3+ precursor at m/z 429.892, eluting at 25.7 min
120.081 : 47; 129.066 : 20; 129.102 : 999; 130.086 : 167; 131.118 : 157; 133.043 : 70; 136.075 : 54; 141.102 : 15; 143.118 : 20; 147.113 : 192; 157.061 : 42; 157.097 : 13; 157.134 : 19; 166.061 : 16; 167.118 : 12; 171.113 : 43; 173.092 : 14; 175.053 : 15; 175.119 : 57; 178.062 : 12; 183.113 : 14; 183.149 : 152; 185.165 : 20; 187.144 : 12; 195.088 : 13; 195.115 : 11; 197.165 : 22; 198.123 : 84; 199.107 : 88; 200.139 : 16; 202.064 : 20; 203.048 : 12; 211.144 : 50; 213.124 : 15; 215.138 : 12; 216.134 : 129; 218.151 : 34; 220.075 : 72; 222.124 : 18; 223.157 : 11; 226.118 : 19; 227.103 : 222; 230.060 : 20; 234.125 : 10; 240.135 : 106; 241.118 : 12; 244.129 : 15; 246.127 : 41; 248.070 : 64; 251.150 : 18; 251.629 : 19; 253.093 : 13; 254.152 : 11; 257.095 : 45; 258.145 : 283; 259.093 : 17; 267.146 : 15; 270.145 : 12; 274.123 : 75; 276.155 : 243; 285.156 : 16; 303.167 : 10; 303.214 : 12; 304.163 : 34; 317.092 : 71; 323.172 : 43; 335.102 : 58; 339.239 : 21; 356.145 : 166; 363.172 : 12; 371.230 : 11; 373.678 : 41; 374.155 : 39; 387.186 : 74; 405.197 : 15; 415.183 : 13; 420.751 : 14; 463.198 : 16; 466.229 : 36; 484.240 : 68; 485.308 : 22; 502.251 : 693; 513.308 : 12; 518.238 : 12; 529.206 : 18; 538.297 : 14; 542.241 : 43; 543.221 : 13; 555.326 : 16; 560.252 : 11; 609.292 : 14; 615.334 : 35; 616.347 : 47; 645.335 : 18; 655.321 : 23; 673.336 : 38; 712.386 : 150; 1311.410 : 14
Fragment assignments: 147.113 y1 +K, 276.155 y2 +E, 405.197 y3 +E, 502.251 y4 +P, 251.629 y4++, 615.334 y5 +I, 712.386 y6 +P, 274.123 b2 +IC[Carbamidomethyl], 673.336 b6, 129.102 y1-H2O, 130.086 y1-NH3, 258.145 y2-H2O, 387.186 y3-H2O, 484.240 y4-H2O, 655.321 b6-H2O, 246.127 a2, 645.335 a6, 285.156 internal-SSK-H2O, 303.167 internal-SSK, 317.092 internal-C[Carbamidomethyl]SS-H2O, 335.102 internal-C[Carbamidomethyl]SS, 339.239 internal-KPI, 356.145 internal-PEE, 463.198 internal-C[Carbamidomethyl]SSK, 133.043 Imm-C(cam)
Candidate sequences:
  IC[Carbamidomethyl]SSKPIPEEK 99%
Mods: carbamidomethylation on C2
Calculated mass: 1286.6540 Da
Matched intensity: 59%
Backbone bonds with an ion: 7 of 10
Protein's organism: Treponema denticola
Neutral mass: 1286.654 Da

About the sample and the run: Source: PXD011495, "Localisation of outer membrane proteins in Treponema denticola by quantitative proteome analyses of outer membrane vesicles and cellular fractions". The sample derives from Treponema denticola ATCC 35405. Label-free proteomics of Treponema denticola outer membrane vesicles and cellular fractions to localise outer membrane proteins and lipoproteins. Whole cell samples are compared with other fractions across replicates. Experimental condition: strain: ATCC 35405. Proteins were digested with trypsin. The instrument was Q Exactive.